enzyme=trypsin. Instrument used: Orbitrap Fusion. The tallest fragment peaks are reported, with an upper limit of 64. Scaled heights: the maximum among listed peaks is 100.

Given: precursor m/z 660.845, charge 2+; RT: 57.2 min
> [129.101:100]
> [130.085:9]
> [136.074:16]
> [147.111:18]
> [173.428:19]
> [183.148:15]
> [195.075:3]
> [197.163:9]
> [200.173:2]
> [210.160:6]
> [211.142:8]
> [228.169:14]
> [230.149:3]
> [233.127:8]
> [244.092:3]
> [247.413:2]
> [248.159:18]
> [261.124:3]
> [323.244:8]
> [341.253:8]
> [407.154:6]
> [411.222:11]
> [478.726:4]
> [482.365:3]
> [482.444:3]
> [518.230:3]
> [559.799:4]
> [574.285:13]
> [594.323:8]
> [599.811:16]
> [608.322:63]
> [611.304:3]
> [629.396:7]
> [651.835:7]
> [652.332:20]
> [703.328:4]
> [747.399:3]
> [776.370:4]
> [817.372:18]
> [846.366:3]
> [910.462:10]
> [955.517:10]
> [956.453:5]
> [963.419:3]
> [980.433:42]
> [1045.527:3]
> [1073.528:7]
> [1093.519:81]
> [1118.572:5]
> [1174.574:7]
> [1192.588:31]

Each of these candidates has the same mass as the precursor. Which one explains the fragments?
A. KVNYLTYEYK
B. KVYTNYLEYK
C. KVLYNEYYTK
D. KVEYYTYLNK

Select C (KVLYNEYYTK).

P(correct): 0.99
Identified fragments: 147.11: y1, 248.16: y2, 411.22: y3, 574.29: y4, 703.33: y5, 817.37: y6, 980.43: y7, 1093.52: y8, 1192.59: y9, 228.17: b2, 341.25: b3, 747.40: b6, 910.46: b7, 1073.53: b8, 1174.57: b9, 129.10: y1-H2O, 130.09: y1-NH3, 230.15: y2-H2O, 963.42: y7-NH3, 210.16: b2-H2O, 211.14: b2-NH3, 323.24: b3-H2O, 200.17: a2, 1045.53: a8, 651.84: prec-H2O²⁺, 652.33: prec-NH3²⁺, 244.09: int. NE, 407.15: int. YNE, 136.07: imm(Y)